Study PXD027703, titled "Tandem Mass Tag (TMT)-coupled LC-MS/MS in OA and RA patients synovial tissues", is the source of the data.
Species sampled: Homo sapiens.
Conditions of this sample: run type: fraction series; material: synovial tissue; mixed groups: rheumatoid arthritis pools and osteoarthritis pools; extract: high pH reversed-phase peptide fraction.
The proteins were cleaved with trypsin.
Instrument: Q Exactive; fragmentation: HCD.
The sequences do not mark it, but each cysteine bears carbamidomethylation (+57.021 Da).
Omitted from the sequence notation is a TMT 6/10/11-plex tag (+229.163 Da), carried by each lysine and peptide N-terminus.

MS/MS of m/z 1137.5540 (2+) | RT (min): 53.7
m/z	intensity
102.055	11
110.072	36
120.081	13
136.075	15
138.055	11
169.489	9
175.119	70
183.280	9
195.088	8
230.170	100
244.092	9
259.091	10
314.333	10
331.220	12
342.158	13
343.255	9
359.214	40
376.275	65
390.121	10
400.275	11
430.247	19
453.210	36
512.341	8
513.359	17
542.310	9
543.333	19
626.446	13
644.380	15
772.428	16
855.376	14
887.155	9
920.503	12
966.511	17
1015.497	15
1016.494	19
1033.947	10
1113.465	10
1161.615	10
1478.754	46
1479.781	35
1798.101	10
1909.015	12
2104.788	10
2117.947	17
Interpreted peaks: 175.119: y1 +R | 453.210: y3 +YD | 855.376: y7 | 1113.465: y9 +EE | 359.214: b1 +E | 430.247: b2 +A | 543.333: b3 +L | 644.380: b4 +T | 772.428: b5 +Q | 1161.615: b8 +FIE | 331.220: a1 | 102.055: imm(E) | 120.081: imm(F) | 136.075: imm(Y) | 230.170: tag ion
Candidate: EALTQFIEEESLSDYDR, probability 0.99
Theoretical neutral mass: 2273.0902 Da | Mass error: +1.4 ppm | Bonds covered: 9 of 16 | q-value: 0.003 | Protein match: Ferry endosomal RAB5 effector complex subunit 3 (FERRY3, Q9NQ89) | Protein positions: 63-79 | Neutral mass: 2273.093 Da | Stretches of unproven order: F6-E8, S11-D14, Y15-D16